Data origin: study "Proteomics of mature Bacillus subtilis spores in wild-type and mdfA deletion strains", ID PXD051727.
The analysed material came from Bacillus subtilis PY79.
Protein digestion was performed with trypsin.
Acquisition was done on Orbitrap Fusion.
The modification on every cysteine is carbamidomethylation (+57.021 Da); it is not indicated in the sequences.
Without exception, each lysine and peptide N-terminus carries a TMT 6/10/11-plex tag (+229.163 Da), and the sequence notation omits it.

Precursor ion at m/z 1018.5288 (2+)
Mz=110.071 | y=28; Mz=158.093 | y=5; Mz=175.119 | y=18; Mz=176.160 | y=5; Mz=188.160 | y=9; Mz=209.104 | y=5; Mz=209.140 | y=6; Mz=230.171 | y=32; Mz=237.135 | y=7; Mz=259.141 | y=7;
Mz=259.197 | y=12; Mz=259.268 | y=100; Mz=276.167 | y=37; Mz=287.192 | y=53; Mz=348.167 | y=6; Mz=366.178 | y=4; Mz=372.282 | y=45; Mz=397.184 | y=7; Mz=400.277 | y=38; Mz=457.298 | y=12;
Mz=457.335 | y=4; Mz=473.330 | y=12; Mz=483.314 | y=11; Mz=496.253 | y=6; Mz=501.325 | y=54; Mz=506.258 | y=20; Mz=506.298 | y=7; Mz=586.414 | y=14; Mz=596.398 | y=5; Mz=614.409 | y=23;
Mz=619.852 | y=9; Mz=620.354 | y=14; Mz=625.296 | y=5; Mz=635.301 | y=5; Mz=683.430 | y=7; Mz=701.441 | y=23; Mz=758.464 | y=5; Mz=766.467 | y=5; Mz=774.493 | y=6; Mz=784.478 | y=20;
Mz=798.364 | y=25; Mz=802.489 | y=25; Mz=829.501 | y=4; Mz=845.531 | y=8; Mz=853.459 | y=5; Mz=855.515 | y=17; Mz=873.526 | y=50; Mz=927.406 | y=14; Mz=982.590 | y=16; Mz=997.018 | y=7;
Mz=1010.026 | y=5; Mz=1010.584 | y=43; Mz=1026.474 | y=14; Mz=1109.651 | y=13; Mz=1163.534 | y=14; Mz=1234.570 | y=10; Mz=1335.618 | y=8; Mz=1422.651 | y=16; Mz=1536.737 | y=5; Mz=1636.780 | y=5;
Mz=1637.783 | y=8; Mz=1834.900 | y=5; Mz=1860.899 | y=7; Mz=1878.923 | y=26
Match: GITISTAHVEYETETR [confident, 99%]
Modifications: only the fixed ones
Chemical formula: C85[13C]4H143N22[15N]O31
Calculated monoisotopic mass: 2035.0425 Da
Mass error: +0.3 ppm
Cleavages seen: 14 of 15
Protein match: Elongation factor Tu (tuf, P33166)
Residues: 61-76
Species: Bacillus subtilis
Measured neutral mass: 2035.043 Da
Residues whose order the peaks leave open: T13-E14
Explained peaks: 501.325 b(3); 287.192 b(1); 873.526 b(7); 372.282 a(2); 1010.584 b(8); 400.277 b(2); 276.167 y(2); 230.171 whole tag; 110.071 immonium H; 798.364 y(6); 802.489 b(6); 614.409 b(4); 701.441 b(5); 784.478 b(6)-H2O; 506.258 y(4); 175.119 y(1); 855.515 b(7)-H2O; 1422.651 y(12); 982.590 a(8); 1163.534 y(9); 586.414 a(4); 927.406 y(7); 1026.474 y(8); 1109.651 b(9); 259.197 a(1); 473.330 a(3); 483.314 b(3)-H2O; 1234.570 y(10); 619.852 b(10)++; 1637.783 y(14) isotope; 845.531 a(7); 1335.618 y(11); 397.184 internal STAH; 237.135 internal HV; 259.141 y(2)-NH3; 683.430 b(5)-H2O; 774.493 a(6); 348.167 internal HVE-H2O; 209.140 internal HV-CO; 635.301 y(5); 1636.780 y(14); 1010.026 p-NH3++; 596.398 b(4)-H2O; 158.093 y(1)-NH3; 209.104 internal AH; 366.178 internal HVE